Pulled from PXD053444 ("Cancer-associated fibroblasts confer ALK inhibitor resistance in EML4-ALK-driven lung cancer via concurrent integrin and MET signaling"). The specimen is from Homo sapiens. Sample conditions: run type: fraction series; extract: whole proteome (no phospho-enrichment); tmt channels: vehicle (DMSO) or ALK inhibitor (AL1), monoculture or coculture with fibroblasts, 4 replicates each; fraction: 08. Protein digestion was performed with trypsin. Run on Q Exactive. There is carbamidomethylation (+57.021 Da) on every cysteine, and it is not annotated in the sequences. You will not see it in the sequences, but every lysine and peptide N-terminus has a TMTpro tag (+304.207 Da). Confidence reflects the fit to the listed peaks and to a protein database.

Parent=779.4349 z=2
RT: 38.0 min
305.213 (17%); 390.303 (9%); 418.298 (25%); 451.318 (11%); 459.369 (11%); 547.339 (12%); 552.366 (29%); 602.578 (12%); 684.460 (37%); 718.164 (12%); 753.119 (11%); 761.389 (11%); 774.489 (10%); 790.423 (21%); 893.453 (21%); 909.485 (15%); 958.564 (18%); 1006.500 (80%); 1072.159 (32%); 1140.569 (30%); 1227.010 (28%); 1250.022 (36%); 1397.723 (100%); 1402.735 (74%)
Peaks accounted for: 451.318 is y1, 552.366 is y2, 1140.569 is y7, 418.298 is b1, 547.339 is b2, 790.423 is b4, 1006.500 is b6, 390.303 is a1, 305.213 is tag ion
Top candidate: IEQDTDTK
Match confidence: very strong
Runners-up: none in contention
Mods: only the fixed ones
Intensity explained: 36%
Bonds covered: 5 of 7
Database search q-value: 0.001
Order not fixed by the main ion series: Q3-D4, T5-D6